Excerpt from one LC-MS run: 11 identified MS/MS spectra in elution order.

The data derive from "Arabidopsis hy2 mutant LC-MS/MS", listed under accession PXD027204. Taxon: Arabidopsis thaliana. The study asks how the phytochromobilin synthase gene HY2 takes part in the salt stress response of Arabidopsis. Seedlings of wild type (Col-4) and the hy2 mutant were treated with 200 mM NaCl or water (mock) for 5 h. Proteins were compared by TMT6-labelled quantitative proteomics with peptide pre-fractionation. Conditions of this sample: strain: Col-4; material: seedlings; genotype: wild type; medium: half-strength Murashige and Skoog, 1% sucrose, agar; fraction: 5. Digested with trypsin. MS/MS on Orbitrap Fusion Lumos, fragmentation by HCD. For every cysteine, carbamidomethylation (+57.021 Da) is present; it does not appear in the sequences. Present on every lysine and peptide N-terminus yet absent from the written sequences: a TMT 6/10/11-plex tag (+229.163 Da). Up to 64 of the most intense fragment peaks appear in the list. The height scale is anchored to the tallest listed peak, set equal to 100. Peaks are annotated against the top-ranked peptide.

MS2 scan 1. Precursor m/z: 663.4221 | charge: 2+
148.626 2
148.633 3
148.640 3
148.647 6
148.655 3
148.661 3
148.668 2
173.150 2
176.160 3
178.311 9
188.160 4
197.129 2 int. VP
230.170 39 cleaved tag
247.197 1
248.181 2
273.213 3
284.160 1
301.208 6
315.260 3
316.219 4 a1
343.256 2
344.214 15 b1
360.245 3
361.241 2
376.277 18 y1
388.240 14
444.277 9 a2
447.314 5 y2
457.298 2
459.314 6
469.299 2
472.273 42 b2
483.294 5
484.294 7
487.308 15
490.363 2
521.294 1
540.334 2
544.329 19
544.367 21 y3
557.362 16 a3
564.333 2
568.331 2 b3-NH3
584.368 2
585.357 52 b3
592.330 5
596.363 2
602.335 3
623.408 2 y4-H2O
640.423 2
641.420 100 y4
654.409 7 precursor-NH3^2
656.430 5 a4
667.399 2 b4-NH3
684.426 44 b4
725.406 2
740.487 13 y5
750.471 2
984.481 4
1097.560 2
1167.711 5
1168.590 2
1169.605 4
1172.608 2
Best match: NQIVPPAK picked at isotope +1
Confidence: near certain, 99%
Order not fixed by the main ion series: none

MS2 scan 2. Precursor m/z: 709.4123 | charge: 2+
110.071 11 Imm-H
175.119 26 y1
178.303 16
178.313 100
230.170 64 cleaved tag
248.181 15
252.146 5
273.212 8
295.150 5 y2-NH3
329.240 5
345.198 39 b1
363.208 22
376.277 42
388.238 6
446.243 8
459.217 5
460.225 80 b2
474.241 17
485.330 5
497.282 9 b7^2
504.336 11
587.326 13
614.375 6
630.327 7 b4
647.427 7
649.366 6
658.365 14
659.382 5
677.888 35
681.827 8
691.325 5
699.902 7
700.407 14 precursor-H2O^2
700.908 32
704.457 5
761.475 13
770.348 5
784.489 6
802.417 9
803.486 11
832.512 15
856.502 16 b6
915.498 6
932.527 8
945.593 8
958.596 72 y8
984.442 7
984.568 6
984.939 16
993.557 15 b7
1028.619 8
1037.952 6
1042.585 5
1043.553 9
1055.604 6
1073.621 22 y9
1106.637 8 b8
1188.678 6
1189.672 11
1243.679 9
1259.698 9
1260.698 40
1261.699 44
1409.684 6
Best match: DN[Deamidated]GLLLHIHR
Confidence: near certain, 99%
Organism: Arabidopsis thaliana
Order not fixed by the main ion series: G3-L4

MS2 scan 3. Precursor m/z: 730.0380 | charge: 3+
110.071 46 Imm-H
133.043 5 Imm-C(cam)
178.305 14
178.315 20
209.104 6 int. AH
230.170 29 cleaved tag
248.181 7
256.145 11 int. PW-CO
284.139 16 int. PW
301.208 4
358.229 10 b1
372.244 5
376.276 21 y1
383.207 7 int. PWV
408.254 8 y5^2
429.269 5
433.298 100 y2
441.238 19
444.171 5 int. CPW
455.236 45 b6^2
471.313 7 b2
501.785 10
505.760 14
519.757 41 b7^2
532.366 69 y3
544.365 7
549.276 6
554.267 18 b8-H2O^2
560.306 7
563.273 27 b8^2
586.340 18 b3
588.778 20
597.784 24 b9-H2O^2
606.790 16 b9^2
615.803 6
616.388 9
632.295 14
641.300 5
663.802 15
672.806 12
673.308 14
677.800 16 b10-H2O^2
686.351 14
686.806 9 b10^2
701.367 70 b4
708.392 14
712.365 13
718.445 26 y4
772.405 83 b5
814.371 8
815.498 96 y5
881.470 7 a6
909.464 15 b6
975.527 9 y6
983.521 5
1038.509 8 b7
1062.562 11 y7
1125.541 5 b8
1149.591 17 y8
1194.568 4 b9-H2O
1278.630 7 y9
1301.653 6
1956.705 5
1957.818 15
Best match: QLDDAHESSCPWVGK picked at isotope +1
Confidence: near certain, 99%
Order not fixed by the main ion series: none

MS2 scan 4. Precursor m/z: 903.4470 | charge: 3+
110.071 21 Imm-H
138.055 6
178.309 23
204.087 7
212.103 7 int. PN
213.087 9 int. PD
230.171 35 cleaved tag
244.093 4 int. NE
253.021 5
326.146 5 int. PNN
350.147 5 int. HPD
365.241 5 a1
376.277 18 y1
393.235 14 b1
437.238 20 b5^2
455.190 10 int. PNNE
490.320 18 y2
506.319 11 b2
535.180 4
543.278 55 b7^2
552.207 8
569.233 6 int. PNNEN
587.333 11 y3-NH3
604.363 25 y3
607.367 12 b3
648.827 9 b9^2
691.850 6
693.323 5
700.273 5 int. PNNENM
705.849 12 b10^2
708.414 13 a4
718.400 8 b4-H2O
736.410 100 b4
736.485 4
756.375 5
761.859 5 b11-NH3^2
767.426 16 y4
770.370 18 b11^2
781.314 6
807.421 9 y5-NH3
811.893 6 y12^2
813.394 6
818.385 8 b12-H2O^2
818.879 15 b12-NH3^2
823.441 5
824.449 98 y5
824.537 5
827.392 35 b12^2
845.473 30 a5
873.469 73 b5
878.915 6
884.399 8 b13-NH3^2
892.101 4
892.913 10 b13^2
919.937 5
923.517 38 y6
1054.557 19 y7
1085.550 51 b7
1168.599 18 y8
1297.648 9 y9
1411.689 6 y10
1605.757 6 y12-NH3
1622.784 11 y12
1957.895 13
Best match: YLTEHPDPNNENMVGYNNK picked at isotope +1
Confidence: near certain, 99%
Order not fixed by the main ion series: P6-D7, P8-N9

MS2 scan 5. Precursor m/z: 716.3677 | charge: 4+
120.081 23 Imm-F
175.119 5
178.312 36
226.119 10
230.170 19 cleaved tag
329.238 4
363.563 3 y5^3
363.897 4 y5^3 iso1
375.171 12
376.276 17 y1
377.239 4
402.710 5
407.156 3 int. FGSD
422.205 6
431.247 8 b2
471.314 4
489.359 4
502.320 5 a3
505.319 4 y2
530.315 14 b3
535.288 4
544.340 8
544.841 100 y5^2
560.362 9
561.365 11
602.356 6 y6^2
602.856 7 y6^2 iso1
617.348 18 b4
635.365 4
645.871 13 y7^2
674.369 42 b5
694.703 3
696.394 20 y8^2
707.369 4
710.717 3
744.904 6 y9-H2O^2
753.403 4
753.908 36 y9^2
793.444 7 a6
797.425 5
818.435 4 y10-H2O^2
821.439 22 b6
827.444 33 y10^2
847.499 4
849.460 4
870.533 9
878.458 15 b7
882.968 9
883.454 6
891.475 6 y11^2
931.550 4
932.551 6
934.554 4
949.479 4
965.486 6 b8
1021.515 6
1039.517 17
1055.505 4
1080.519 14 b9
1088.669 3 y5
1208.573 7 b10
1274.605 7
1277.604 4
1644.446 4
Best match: SNVSGFGSDQFDTSDPKEEK picked at isotope +1
Confidence: near certain, 99%
Order not fixed by the main ion series: S1-N2, P16-E18

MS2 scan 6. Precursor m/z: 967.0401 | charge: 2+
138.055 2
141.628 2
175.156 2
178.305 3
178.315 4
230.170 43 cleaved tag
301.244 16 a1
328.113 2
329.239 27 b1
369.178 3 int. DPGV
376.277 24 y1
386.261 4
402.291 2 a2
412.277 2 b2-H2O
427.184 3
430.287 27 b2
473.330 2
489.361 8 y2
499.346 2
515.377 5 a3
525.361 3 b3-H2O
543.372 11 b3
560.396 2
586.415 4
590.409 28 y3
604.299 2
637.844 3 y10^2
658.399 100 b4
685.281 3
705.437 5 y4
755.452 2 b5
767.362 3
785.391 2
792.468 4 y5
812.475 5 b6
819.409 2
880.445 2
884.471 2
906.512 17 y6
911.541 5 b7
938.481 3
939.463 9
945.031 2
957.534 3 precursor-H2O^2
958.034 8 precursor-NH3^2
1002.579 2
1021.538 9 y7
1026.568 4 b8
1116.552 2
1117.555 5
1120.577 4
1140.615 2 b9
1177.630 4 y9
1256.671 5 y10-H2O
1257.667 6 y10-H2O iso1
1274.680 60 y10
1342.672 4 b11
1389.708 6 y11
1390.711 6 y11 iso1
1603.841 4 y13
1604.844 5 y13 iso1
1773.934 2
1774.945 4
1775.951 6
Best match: VTIDPGVDNSDTLK picked at isotope +1
Confidence: near certain, 99%
Organism: Arabidopsis thaliana
Order not fixed by the main ion series: none

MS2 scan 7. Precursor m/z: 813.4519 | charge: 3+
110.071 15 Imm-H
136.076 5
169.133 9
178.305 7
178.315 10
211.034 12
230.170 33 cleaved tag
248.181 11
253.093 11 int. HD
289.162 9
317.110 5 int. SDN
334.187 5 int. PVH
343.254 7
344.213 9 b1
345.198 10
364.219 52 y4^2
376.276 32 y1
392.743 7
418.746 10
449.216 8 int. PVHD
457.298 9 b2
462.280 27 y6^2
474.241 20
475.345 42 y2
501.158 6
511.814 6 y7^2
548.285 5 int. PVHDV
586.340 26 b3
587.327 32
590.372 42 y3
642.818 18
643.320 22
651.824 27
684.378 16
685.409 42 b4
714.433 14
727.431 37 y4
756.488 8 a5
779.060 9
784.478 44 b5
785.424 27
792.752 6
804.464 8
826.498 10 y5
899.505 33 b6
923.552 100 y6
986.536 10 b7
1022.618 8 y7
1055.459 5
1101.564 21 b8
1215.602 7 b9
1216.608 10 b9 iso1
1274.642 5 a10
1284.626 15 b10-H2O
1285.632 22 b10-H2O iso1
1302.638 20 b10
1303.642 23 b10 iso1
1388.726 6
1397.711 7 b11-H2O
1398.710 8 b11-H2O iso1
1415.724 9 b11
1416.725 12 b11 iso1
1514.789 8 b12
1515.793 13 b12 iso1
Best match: NLEVVDSDNSLVPVHDVK picked at isotope +1
Confidence: near certain, 99%
Order not fixed by the main ion series: none

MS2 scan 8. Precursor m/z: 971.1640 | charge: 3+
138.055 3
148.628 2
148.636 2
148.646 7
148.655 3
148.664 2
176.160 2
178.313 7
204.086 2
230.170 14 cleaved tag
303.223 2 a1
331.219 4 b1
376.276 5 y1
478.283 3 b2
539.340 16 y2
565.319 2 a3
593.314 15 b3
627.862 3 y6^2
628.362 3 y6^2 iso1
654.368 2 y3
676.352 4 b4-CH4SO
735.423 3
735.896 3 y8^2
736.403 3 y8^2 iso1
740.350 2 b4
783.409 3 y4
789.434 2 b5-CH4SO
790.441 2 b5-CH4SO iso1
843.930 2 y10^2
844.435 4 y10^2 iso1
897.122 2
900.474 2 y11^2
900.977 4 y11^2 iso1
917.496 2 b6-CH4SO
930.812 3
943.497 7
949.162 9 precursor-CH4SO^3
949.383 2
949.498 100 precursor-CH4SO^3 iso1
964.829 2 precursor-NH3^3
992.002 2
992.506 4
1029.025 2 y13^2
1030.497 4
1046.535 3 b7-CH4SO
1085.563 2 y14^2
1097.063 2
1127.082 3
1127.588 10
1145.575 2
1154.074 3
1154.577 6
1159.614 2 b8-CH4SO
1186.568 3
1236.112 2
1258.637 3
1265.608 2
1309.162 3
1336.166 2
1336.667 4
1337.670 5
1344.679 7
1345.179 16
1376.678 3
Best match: TFDM[Oxidation]IQEISESENKEDYK picked at isotope +2
Confidence: near certain, 99%
Order not fixed by the main ion series: Q6-E7, S9-E10, S11-E12, N13-K14

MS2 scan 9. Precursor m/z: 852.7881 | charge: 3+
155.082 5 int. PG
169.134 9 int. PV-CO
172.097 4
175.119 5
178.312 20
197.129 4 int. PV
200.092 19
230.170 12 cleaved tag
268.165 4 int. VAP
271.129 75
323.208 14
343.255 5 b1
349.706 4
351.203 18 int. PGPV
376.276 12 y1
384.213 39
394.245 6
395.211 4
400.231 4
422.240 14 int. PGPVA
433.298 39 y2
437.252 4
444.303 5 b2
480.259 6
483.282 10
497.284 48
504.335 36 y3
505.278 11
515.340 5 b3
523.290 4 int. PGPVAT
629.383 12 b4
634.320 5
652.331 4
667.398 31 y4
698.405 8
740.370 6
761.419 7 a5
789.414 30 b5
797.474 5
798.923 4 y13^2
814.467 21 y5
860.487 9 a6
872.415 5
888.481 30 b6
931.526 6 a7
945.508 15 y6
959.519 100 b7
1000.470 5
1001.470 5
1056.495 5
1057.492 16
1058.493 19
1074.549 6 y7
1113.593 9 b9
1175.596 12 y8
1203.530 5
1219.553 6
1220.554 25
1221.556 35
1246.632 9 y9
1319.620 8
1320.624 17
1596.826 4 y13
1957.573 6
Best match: ITANCVAPGPVATEMFYAGK picked at isotope +1
Confidence: near certain, 99%
Order not fixed by the main ion series: P8-G9, P10-V11

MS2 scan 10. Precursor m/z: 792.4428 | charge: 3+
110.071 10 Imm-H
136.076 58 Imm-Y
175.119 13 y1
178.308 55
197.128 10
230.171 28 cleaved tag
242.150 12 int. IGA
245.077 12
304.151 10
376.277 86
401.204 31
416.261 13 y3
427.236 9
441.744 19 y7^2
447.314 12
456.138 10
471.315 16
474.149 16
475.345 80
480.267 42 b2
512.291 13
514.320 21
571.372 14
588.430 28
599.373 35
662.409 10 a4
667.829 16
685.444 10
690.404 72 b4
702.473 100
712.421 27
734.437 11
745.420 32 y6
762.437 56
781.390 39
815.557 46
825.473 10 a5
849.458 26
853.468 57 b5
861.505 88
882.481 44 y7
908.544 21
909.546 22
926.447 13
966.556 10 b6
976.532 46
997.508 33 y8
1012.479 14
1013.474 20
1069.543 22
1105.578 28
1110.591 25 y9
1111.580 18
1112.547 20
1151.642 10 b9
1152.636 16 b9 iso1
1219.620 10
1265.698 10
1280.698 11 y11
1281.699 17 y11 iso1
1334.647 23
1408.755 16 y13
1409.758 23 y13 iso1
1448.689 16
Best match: SYPIYIGAGLLDHSELLQR picked at isotope +1
Confidence: near certain, 99%
Order not fixed by the main ion series: S1-Y2, P3-I4, G7-A8, S14-L16, L17-Q18

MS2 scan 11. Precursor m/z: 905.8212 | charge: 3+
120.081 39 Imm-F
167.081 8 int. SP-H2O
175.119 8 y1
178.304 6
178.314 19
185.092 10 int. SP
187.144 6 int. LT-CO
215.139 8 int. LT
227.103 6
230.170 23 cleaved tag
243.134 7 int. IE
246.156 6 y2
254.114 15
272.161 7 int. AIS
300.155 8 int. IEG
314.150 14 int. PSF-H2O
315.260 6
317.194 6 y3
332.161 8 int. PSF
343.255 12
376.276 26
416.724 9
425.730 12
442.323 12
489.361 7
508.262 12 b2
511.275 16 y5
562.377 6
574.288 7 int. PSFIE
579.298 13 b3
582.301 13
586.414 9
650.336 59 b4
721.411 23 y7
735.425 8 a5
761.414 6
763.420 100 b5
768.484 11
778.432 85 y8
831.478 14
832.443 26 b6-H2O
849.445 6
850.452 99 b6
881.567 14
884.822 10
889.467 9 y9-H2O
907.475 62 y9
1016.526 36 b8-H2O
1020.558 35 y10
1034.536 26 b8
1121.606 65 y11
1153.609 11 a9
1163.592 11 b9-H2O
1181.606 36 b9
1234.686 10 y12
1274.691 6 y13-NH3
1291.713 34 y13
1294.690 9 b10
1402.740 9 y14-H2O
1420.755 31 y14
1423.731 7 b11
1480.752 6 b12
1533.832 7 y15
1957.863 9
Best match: YDAAISPSFIEGLTLEGPIGHAAR picked at isotope +1
Confidence: near certain, 99%
Order not fixed by the main ion series: Y1-D2, P7-S8, P18-I19, G20-H21